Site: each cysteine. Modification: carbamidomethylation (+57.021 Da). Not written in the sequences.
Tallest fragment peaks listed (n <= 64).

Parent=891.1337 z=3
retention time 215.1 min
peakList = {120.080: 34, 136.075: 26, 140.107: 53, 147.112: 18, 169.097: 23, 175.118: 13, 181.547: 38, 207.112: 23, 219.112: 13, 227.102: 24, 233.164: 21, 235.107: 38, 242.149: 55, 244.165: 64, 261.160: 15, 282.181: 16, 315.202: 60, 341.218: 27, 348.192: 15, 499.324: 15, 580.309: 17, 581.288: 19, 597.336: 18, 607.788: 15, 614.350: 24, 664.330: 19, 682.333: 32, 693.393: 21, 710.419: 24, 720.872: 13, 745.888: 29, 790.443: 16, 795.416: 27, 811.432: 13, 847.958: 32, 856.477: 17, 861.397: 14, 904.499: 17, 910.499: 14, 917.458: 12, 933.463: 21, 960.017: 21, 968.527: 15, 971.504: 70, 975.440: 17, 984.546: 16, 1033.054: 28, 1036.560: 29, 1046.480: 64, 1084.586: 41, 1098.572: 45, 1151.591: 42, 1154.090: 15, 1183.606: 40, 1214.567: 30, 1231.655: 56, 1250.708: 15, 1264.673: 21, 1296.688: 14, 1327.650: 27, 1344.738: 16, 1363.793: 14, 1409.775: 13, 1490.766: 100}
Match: AFEEAEK[Propionyl]NAPAIIFIDELDAIAPK
ID confidence: 70%
Other possibilities: nothing close
Fragment annotation: y9 (971.504) | b9 (1046.480) | y2 (244.165) | y3 (315.202) | y11 (1231.655) | y10 (1084.586) | imm. F (120.080) | b11 (1214.567) | b12 (1327.650) | y6 (614.350) | b12^2 (664.330) | y1 (147.112) | b8 (975.440) | y8 (856.477) | PAI internal (282.181) | y12 (1344.738) | b11^2 (607.788) | y5 (499.324) | b7 (861.397) | b2 (219.112) | b13^2 (720.872)

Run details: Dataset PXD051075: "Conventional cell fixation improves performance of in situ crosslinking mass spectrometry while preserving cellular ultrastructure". The study's record names Escherichia coli and Homo sapiens. Sample details: strain: A549; material: cells; treatment: no fixation; dose: 1 mM labeling reagent; time: 30 min labeling; medium: Ham's F-12K with 10% FBS. The enzyme used for digestion was trypsin. Fragmentation was carried out by HCD, with Orbitrap Eclipse as the instrument.